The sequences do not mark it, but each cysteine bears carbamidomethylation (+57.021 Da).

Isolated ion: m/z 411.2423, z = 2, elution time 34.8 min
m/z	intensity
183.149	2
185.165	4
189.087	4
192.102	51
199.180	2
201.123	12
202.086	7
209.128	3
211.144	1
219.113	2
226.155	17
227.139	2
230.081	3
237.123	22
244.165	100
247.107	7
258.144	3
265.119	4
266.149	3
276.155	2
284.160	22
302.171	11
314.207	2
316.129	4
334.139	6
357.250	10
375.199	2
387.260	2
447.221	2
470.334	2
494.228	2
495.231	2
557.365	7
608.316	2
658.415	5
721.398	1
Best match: YTSIIPK
Confidence: very high
Alternatives: -
Formula: C39H64N8O11
Calculated monoisotopic mass: 820.4695 Da
Mass error: +0.7 ppm
Explained intensity: 72%
Protein: Dynein heavy chain, cytoplasmic (LMXM_25_0980, E9AXH6)
Species: Leishmania mexicana
Measured neutral mass: 820.470 Da
Residues the ladder does not order: P6-K7
Matched peaks: [(244.165, "y2 +PK"), (357.250, "y3 +I"), (470.334, "y4 +I"), (557.365, "y5 +S"), (658.415, "y6 +T"), (265.119, "b2 +YT"), (226.155, "y2-H2O"), (227.139, "y2-NH3"), (247.107, "b2-H2O"), (334.139, "b3-H2O"), (447.221, "b4-H2O"), (237.123, "a2"), (183.149, "IP-CO internal"), (189.087, "TS internal"), (201.123, "SI internal"), (211.144, "IP internal"), (284.160, "TSI-H2O internal"), (302.171, "TSI internal"), (314.207, "SII internal")]

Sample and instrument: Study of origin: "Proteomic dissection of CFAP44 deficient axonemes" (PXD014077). The sample under study is from Leishmania mexicana MHOM/GT/2001/U1103. The sample: strain: MHOM/GT/2001/U1103 Cas9 T7; material: flagellar skeletons (axonemes) of promastigotes; genotype: parental (Cas9 T7); extract: detergent- and salt-insoluble flagellar skeleton fraction. Proteolytic enzyme: trypsin. Fragment spectra were generated by HCD and measured on Q Exactive.